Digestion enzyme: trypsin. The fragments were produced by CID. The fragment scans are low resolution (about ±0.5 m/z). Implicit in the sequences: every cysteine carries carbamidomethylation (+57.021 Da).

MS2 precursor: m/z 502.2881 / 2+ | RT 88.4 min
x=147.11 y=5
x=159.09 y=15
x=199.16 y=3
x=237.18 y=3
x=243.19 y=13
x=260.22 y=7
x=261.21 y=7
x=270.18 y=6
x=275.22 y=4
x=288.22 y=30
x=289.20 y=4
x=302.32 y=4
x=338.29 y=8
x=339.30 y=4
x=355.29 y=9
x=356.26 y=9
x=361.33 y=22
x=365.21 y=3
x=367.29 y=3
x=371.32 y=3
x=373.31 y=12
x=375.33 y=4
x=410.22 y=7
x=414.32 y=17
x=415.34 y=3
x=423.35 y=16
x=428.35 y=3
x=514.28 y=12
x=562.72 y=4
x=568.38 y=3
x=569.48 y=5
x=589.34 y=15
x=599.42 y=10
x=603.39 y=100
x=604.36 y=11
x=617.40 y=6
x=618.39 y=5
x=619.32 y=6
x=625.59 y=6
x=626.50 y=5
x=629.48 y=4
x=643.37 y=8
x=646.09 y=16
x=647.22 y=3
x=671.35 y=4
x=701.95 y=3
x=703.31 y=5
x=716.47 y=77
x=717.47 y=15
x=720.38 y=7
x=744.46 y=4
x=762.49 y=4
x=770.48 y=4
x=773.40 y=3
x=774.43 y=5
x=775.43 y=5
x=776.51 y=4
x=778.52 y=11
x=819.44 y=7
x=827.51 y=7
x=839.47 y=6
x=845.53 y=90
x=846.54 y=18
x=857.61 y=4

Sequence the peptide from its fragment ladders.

For the precursor at m/z 502.2881 in charge state 2+, the neutral mass is 1002.562 Da.

y ladder (C-terminus first), start = water + proton (19.018):
y1 147.11: +128.09 = K/Q
y3 361.33: +214.22 = tentatively D + V, or L/I + T, order unknown
y5 603.39: +242.06 = tentatively E + L/I, or K/Q + N, order unknown
y6 716.47: +113.08 = L/I
y7 845.53: +129.06 = E
The gap from the last y ion to the whole peptide (MH+) is 158.04, which corresponds to tentatively A + S, or G + T, order unknown

b series | from N-terminus | start H+ (1.007):
b2 159.09: +158.08 = tentatively A + S, or G + T, order unknown
b3 288.22: +129.13 = E
b5 514.28: +226.06 = tentatively E + P, or L/I + L/I, order unknown
b6 643.37: +129.09 = E
b7 744.46: +101.09 = T
b8 857.61: +113.15 = L/I
From the last b ion to the whole peptide (MH+ - H2O): 127.95 = K/Q

Given the precursor mass, the b ion at 514.28 and the y ion at 603.39 break bonds that are 113.09 apart: L/I

Sequence with mass gaps: [158.08 Da]ELLETL(K/Q). L stands for leucine or isoleucine, which have the same mass.

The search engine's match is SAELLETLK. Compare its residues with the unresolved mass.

SA accounts for the 158.08 gap (calc. 158.069).
The peptide's calculated mass is 1002.560 Da.

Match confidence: firm
Explained peaks: 147.11 y_1 | 159.09 b_2 | 243.19 y_2-NH3 | 270.18 b_3-H2O | 288.22 b_3 | 361.33 y_3 | 414.32 y_7-H2O++ | 423.35 y_7++ | 514.28 b_5 | 603.39 y_5 | 604.36 y_5 isotope | 643.37 b_6 | 716.47 y_6 | 717.47 y_6 isotope | 744.46 b_7 | 827.51 y_7-H2O | 839.47 b_8-H2O | 845.53 y_7 | 846.54 y_7 isotope | 857.61 b_8